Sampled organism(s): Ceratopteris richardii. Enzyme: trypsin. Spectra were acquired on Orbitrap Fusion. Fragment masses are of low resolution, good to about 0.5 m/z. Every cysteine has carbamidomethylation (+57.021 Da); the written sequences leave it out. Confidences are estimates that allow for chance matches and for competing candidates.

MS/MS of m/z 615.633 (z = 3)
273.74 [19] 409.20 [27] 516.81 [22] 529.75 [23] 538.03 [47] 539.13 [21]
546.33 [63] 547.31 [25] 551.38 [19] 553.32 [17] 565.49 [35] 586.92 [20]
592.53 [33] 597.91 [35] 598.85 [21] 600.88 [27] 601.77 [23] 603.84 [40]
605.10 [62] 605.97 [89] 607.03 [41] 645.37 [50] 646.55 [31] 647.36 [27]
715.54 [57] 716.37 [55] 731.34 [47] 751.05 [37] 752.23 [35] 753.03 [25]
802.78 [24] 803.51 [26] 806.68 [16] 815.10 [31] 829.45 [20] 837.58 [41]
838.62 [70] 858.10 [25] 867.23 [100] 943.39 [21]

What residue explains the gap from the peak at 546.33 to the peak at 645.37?
The interval measures 99.04 and matches valine (V), residue mass 99.07.

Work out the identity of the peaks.
409.20 y3 +SFR, 546.33 y4 +H, 273.74 y4 2+, 645.37 y5 +V, 715.54 y11 2+, 751.05 y12 2+ +A, 815.10 y13 2+ +Q, 586.92 y14 3+ +E, 553.32 b5, 829.45 b7 +YL, 943.39 b8 +N, 600.88 b10 2+ +WA, 565.49 y9 2+ or b9 2+, 716.37 y6 or b6, 547.31 y4 iso1

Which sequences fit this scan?
SEQAHYLNWAVHSFR
Probability correct: 99%